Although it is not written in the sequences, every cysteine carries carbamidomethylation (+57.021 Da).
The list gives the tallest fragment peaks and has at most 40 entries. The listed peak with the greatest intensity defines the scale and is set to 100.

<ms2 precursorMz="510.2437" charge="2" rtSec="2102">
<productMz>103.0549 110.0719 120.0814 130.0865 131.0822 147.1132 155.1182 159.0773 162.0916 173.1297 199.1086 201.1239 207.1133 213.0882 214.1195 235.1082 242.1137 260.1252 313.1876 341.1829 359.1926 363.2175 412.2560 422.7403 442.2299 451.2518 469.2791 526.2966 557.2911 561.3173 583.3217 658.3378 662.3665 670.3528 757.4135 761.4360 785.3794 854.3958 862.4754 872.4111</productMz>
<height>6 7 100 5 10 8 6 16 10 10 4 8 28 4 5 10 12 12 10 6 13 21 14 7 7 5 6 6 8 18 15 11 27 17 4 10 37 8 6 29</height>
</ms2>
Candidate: FSDSGGGPPAK
P(correct): 0.99
Modifications: none
Elemental formula: C44H66N12O16
Calculated monoisotopic mass: 1018.4720 Da
Precursor error: +0.9 ppm
Intensity explained: 53%
Bond coverage: 8 of 10
Assigned peaks: 147.11 y1, 412.26 y4, 469.28 y5, 526.30 y6, 583.32 y7, 670.35 y8, 785.38 y9, 872.41 y10, 235.11 b2, 130.09 y1-NH3, 201.12 y2-NH3, 854.40 y10-H2O, 207.11 a2, 120.08 F immonium

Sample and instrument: Sample: Homo sapiens. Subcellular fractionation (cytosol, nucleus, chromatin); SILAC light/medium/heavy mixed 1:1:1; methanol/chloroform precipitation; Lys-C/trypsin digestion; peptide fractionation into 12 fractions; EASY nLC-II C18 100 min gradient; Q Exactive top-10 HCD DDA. Conditions of this sample: material: cultured cells; method: SILAC triplex (light, medium, heavy), Q Exactive HCD DDA; mixed cell types: embryonic stem cells, embryonic stem cell-derived MSC, bone marrow-derived MSC; extract: nuclear protein fraction; fraction: 4. Method used for fragmentation: HCD.